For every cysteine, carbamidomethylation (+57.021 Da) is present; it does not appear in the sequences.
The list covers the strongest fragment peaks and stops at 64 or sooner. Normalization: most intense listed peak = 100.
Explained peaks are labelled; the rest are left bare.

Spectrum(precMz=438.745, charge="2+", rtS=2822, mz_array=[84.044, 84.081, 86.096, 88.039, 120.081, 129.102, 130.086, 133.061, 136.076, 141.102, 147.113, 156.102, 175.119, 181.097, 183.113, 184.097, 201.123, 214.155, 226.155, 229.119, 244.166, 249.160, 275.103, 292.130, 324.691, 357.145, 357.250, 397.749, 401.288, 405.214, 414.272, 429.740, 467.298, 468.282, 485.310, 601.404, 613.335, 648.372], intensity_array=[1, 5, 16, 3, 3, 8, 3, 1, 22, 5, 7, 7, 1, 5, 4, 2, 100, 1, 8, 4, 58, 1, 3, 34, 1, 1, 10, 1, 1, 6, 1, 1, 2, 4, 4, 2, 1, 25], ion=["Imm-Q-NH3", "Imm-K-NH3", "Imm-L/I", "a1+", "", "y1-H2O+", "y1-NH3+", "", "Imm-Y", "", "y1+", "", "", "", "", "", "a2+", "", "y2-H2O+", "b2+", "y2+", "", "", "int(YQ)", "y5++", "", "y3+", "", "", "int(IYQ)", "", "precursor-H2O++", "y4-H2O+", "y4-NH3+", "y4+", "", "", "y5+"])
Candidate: DIYQIPK
Posterior probability: 0.99
Other candidates: -
Explained intensity: 89%; Bond coverage: 5 of 6; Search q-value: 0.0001; From protein: GST C-terminal domain-containing protein (KIW84_061748, A0A9D4W6N9); Measured neutral mass: 875.475 Da

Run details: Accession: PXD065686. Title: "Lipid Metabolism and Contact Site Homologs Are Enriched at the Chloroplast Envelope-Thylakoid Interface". The analysed material came from Lathyrus oleraceus. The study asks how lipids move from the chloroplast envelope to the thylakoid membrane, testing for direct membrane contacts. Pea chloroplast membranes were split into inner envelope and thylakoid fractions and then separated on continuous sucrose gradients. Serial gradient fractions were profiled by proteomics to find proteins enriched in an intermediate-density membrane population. Conditions of this sample: material: chloroplast membrane fraction; extract: sucrose gradient membrane fraction, in-gel tryptic digest. Enzymatic digestion was performed using trypsin. Mass spectrometer used: Orbitrap Eclipse.